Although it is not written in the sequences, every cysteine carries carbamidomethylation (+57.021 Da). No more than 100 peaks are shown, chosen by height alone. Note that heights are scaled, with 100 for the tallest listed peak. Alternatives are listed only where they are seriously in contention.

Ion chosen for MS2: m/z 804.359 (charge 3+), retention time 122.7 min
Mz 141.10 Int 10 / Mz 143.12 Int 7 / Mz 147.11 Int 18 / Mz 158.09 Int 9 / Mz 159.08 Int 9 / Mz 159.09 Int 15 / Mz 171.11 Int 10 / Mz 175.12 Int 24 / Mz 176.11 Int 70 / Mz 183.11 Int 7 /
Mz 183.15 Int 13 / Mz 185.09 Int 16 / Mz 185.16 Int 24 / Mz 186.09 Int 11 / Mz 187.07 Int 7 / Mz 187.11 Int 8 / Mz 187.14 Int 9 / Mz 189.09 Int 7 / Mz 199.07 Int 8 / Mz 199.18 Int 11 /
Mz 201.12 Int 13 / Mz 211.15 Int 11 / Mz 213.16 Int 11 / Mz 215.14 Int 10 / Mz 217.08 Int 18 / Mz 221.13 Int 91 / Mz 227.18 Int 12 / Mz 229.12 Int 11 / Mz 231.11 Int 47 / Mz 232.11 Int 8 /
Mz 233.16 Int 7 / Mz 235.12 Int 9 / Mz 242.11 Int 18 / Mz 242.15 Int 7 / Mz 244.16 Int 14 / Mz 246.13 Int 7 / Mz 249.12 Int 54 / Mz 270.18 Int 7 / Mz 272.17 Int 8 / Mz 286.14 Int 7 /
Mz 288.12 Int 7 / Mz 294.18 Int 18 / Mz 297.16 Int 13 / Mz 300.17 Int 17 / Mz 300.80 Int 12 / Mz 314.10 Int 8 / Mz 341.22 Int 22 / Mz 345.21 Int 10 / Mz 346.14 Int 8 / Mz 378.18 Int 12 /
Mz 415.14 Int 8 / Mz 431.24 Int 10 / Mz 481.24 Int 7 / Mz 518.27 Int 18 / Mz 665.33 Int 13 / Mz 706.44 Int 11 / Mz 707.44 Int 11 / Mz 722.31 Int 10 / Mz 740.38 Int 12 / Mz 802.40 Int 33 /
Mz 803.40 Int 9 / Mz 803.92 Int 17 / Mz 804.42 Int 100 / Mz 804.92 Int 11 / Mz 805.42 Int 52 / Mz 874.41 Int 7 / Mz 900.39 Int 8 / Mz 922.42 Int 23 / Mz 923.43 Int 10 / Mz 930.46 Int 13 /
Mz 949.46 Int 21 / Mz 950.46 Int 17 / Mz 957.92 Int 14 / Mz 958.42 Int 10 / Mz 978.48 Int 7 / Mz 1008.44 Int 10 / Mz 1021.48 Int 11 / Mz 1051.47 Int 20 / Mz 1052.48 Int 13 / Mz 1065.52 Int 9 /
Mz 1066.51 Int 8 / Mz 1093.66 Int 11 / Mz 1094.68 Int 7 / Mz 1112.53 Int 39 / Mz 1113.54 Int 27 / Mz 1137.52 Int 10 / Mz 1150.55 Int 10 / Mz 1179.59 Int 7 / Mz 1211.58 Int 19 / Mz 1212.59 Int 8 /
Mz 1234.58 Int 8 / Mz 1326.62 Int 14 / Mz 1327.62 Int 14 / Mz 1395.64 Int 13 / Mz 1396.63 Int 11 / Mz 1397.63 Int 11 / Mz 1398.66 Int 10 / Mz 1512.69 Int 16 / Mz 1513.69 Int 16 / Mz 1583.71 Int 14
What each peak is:
147.11	y1
294.18	y2
431.24	y3
518.27	y4
665.33	y5
802.40	y6
949.46	y7
1112.53	y8
1211.58	y9
1326.62	y10
1512.69	y12
1583.71	y13
900.39	y15²⁺
957.92	y16²⁺
1008.44	y17²⁺
249.12	b2
231.11	b2-H2O
378.18	b3-H2O
221.13	a2
286.14	internal ADV
288.12	internal SEA
232.11	b2-H2O+i
950.46	y7+i
958.42	y16²⁺+i
1113.54	y8+i
1212.59	y9+i
1327.62	y10+i
1513.69	y12+i
Top hit: FTFTDSEADADVYFHFSHFK
Estimated confidence: 0.99
PTMs: none
Formula: C114H147N25O34
Calculated mass: 2410.0542 Da
Matched intensity: 37%
Backbone bonds with an ion: 16 of 19
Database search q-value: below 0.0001
Protein: Tubulin tyrosine ligase like 12 (Ttll12, D4A1Q9)
Protein positions: 367-386
Precursor neutral mass: 2410.055 Da
Order taken from the database: F1-T2, S6-E7, D9-A10

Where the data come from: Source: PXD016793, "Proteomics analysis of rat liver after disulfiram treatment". The sample originates from Rattus norvegicus. Experimental condition: strain: Sprague-Dawley; material: liver; treatment: disulfiram; dose: 100 mg/kg body weight; medium: standard diet; time: 12 weeks. Digestion: trypsin. The peptide ions were fragmented by HCD; the mass spectrometer was Q Exactive.